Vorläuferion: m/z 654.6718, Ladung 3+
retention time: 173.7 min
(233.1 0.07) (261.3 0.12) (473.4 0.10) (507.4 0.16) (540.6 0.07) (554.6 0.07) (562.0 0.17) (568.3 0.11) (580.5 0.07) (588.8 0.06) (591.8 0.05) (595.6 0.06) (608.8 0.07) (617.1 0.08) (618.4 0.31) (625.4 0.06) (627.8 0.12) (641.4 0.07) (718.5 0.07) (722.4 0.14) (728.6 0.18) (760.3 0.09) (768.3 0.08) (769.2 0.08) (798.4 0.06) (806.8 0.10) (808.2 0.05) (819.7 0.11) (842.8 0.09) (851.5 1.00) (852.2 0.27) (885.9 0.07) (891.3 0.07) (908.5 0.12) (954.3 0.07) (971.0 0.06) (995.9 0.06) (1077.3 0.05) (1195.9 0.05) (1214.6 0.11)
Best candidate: IFPVETVVEEAIQC[Carbamidomethyl]AEK (0.90)
Mods: carbamidomethylation on C14 | Elemental formula: C87H140N20O29S | Monoisotopic mass: 1960.9816 Da | Error: +6.1 ppm | Share of listed intensity explained: 51% | Cleavages seen: 6 of 16 | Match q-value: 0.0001 | Stretches of unproven order: I1-F2, P3-V7, V8-E10, I12-Q13, C14-E16
Fragment matches: 851.5 = y15++ | 618.4 = y5-NH3 | 728.6 = b13++ | 507.4 = y4 | 908.5 = b16++ | 261.3 = b2 | 819.7 = y7 | 568.3 = b5-H2O | 1214.6 = b11 | 842.8 = y15-H2O++ or y15-NH3++ | 233.1 = a2 | 588.8 = y10++

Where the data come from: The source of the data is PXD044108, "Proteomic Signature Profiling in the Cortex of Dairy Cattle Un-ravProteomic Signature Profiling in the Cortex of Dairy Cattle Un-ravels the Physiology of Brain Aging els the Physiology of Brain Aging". This one is from Bos taurus. Sample details: material: brain cortex; health: healthy; treatment: aged (16-24 years). Protease for the digest: trypsin. Instrument = LTQ Orbitrap; fragmentation = CID. Fragment masses are of low resolution, good to about 0.5 m/z.